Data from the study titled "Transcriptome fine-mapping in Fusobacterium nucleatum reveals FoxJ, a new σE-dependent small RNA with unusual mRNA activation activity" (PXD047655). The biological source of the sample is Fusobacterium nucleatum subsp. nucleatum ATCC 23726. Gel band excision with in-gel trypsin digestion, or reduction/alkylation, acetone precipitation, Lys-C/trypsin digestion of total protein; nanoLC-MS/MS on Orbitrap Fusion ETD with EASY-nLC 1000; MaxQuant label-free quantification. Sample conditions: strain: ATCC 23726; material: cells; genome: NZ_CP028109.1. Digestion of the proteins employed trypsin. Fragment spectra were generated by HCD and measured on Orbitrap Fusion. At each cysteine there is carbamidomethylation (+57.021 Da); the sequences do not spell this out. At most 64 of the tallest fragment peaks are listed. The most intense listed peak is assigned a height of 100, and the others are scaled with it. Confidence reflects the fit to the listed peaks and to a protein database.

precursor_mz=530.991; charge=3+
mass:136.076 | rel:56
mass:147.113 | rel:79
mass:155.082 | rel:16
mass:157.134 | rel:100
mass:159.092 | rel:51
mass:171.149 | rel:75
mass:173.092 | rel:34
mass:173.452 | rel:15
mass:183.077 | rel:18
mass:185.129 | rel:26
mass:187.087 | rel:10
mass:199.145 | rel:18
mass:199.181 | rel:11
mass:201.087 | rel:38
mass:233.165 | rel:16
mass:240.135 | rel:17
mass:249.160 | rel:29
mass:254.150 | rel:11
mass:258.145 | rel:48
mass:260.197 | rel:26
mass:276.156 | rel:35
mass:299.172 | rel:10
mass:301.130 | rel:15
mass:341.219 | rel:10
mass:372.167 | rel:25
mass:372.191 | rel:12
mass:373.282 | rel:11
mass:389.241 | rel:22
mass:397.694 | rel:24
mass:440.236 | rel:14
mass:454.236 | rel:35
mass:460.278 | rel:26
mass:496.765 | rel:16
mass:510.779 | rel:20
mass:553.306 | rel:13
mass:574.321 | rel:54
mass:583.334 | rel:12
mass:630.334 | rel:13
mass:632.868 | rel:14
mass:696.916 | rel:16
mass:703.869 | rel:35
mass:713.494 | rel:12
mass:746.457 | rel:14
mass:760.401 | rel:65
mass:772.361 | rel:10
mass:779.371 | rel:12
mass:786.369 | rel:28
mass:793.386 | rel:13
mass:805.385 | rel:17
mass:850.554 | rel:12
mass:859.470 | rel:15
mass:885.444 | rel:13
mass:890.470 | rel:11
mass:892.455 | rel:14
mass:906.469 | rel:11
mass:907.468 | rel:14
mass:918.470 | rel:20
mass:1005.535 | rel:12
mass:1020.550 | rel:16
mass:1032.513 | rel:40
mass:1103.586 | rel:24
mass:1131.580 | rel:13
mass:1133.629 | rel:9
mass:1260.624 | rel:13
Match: VVKVDAEHNLLLIK - secure
Calculated monoisotopic mass: 1589.9505 Da
Matched intensity: 21%
Cleavages seen: 11 of 13
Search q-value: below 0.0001
Organism: Fusobacterium nucleatum
Matched peaks:
mass:136.076 | rel:56 | annotation:n/a
mass:147.113 | rel:79 | annotation:y1
mass:155.082 | rel:16 | annotation:n/a
mass:157.134 | rel:100 | annotation:n/a
mass:159.092 | rel:51 | annotation:n/a
mass:171.149 | rel:75 | annotation:a2
mass:173.092 | rel:34 | annotation:n/a
mass:173.452 | rel:15 | annotation:n/a
mass:183.077 | rel:18 | annotation:n/a
mass:185.129 | rel:26 | annotation:n/a
mass:187.087 | rel:10 | annotation:n/a
mass:199.145 | rel:18 | annotation:b2
mass:199.181 | rel:11 | annotation:n/a
mass:201.087 | rel:38 | annotation:n/a
mass:233.165 | rel:16 | annotation:n/a
mass:240.135 | rel:17 | annotation:n/a
mass:249.160 | rel:29 | annotation:n/a
mass:254.150 | rel:11 | annotation:n/a
mass:258.145 | rel:48 | annotation:n/a
mass:260.197 | rel:26 | annotation:y2
mass:276.156 | rel:35 | annotation:n/a
mass:299.172 | rel:10 | annotation:n/a
mass:301.130 | rel:15 | annotation:n/a
mass:341.219 | rel:10 | annotation:int(NLL)
mass:372.167 | rel:25 | annotation:n/a
mass:372.191 | rel:12 | annotation:n/a
mass:373.282 | rel:11 | annotation:y3
mass:389.241 | rel:22 | annotation:n/a
mass:397.694 | rel:24 | annotation:n/a
mass:440.236 | rel:14 | annotation:n/a
mass:454.236 | rel:35 | annotation:n/a
mass:460.278 | rel:26 | annotation:n/a
mass:496.765 | rel:16 | annotation:b9^2+
mass:510.779 | rel:20 | annotation:n/a
mass:553.306 | rel:13 | annotation:b10^2+
mass:574.321 | rel:54 | annotation:n/a
mass:583.334 | rel:12 | annotation:y10^2+
mass:630.334 | rel:13 | annotation:n/a
mass:632.868 | rel:14 | annotation:y11^2+
mass:696.916 | rel:16 | annotation:y12^2+
mass:703.869 | rel:35 | annotation:n/a
mass:713.494 | rel:12 | annotation:y6
mass:746.457 | rel:14 | annotation:y13^2+
mass:760.401 | rel:65 | annotation:n/a
mass:772.361 | rel:10 | annotation:n/a
mass:779.371 | rel:12 | annotation:n/a
mass:786.369 | rel:28 | annotation:n/a
mass:793.386 | rel:13 | annotation:n/a
mass:805.385 | rel:17 | annotation:n/a
mass:850.554 | rel:12 | annotation:y7
mass:859.470 | rel:15 | annotation:n/a
mass:885.444 | rel:13 | annotation:n/a
mass:890.470 | rel:11 | annotation:n/a
mass:892.455 | rel:14 | annotation:n/a
mass:906.469 | rel:11 | annotation:n/a
mass:907.468 | rel:14 | annotation:n/a
mass:918.470 | rel:20 | annotation:n/a
mass:1005.535 | rel:12 | annotation:n/a
mass:1020.550 | rel:16 | annotation:n/a
mass:1032.513 | rel:40 | annotation:n/a
mass:1103.586 | rel:24 | annotation:n/a
mass:1131.580 | rel:13 | annotation:n/a
mass:1133.629 | rel:9 | annotation:n/a
mass:1260.624 | rel:13 | annotation:n/a
Likely also present: EAVWNALEK [z=2] - 201.087 (b2), 276.156 (y2), 389.241 (y3), 460.278 (y4), 574.321 (y5), 760.401 (y6), 859.470 (y7)